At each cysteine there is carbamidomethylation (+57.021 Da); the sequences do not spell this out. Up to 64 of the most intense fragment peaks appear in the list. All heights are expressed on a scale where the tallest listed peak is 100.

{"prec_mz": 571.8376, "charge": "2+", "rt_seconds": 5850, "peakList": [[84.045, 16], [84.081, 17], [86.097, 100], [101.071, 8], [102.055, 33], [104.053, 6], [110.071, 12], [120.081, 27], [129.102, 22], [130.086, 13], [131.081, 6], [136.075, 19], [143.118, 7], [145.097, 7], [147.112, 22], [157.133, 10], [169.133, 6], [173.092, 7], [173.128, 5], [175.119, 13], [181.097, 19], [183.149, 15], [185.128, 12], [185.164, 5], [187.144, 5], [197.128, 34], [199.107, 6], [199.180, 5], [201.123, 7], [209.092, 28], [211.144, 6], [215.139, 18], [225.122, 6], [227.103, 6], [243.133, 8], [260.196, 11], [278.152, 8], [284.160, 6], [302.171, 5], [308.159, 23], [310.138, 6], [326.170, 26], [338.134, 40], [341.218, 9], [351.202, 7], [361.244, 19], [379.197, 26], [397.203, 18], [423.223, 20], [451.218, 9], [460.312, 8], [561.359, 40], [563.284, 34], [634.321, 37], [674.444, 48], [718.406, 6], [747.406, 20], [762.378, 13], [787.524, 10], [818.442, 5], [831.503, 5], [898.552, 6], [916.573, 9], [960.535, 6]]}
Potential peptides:
1) EPEIITVTLK (confident)
Formula: C52H91N11O17; Mass error: +1.1 ppm; Explained intensity: 47%; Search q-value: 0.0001
Peak labels:
84.045	immonium E-H2O
84.081	immonium K-NH3
86.097	immonium L/I
102.055	a1
129.102	y1-H2O
130.086	y1-NH3
147.112	y1
199.107	a2
209.092	b2-H2O
227.103	b2
260.196	y2
284.160	TVT-H2O internal
302.171	TVT internal
338.134	b3-H2O
361.244	y3
451.218	b4-H2O
460.312	y4
561.359	y5
674.444	y6
787.524	y7
898.552	y8-H2O
916.573	y8

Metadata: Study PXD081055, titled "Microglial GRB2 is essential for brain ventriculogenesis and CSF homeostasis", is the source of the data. Sample source (organism): Mus musculus. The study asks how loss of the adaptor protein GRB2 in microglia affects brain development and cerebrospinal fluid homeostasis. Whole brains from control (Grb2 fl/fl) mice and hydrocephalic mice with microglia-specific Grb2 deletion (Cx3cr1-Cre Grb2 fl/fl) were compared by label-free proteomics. Recorded for this sample: material: whole brain; genotype: microglia-specific Grb2 knockout (Cx3cr1-Cre Grb2 fl/fl); health: hydrocephalus. The peptides come from proteins digested with trypsin. Spectra were recorded on Q Exactive Plus using HCD fragmentation.